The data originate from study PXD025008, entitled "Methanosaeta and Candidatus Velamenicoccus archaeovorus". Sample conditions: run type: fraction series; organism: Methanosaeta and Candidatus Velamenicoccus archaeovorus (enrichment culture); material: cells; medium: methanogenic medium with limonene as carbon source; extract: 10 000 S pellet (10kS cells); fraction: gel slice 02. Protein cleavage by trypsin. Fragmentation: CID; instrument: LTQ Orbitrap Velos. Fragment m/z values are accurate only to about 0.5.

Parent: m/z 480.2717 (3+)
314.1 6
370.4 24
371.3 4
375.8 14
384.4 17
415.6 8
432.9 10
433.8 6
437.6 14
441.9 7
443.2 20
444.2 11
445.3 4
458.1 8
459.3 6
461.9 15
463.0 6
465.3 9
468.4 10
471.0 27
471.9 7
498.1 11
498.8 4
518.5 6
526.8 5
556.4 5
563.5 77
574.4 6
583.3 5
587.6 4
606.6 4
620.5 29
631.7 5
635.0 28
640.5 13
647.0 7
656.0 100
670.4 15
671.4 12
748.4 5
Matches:
1. GAANPVVKEDALVR (almost certain)
Chemical formula: C62H107N19O20
Calculated mass: 1437.7940 Da
Bonds covered: 7 of 13
Residues the ladder does not order: G1-A2, P5-V6, K8-A11, V13-R14
Peak annotations:
314.1 6 (b4)
370.4 24 (none)
371.3 4 (none)
375.8 14 (none)
384.4 17 (none)
415.6 8 (y7(2+))
432.9 10 (none)
433.8 6 (none)
437.6 14 (none)
441.9 7 (none)
443.2 20 (none)
444.2 11 (none)
445.3 4 (none)
458.1 8 (none)
459.3 6 (none)
461.9 15 (none)
463.0 6 (none)
465.3 9 (y8(2+))
468.4 10 (none)
471.0 27 (none)
471.9 7 (none)
498.1 11 (none)
498.8 4 (none)
518.5 6 (none)
526.8 5 (b11(2+))
556.4 5 (none)
563.5 77 (y10(2+))
574.4 6 (none)
583.3 5 (b12(2+))
587.6 4 (none)
606.6 4 (none)
620.5 29 (y11(2+))
631.7 5 (none)
635.0 28 (none)
640.5 13 (none)
647.0 7 (none)
656.0 100 (y12(2+))
670.4 15 (none)
671.4 12 (none)
748.4 5 (none)